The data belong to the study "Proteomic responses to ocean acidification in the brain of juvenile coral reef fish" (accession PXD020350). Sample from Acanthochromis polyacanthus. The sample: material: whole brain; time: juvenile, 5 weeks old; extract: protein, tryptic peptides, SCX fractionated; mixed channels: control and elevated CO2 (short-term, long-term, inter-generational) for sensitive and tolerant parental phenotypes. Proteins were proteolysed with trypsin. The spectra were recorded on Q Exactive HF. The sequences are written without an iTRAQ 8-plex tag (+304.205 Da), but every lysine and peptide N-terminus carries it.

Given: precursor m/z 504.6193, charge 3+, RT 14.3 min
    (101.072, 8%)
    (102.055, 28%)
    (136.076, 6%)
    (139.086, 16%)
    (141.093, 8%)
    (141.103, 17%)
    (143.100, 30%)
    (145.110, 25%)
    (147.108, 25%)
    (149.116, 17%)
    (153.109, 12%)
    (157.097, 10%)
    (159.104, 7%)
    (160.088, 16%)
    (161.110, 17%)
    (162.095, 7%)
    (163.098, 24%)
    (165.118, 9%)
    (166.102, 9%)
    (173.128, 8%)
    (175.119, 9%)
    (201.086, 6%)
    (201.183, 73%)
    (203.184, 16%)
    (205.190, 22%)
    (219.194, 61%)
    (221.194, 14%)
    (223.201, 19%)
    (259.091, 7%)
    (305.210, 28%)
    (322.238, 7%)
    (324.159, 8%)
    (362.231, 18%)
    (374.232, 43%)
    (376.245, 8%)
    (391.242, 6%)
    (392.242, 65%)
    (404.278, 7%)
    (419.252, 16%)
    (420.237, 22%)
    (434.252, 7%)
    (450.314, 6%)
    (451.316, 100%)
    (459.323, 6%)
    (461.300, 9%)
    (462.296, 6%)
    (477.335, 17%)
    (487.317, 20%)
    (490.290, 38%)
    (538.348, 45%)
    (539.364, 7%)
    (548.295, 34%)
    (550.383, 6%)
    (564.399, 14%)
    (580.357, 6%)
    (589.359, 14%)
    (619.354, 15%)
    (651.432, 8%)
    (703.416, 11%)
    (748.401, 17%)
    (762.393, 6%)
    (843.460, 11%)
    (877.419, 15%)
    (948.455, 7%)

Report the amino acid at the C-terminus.
That is lysine (K).

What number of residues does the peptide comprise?
8 residues.

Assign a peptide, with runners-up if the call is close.
NEAEEAIK (high)

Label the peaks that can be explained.
y1 (451.316) | y2 (564.399) | b1 (419.252) | b2 (548.295) | b5 (877.419) | b6 (948.455) | y4-NH3 2+ (374.232) | imm E (102.055) | cleaved tag (305.210)

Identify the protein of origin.
ELAV-like protein (A0A3Q1G8V6), residues 175 to 182.

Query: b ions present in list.
b1, b2, b5 and b6.

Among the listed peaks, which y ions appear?
y1 and y2.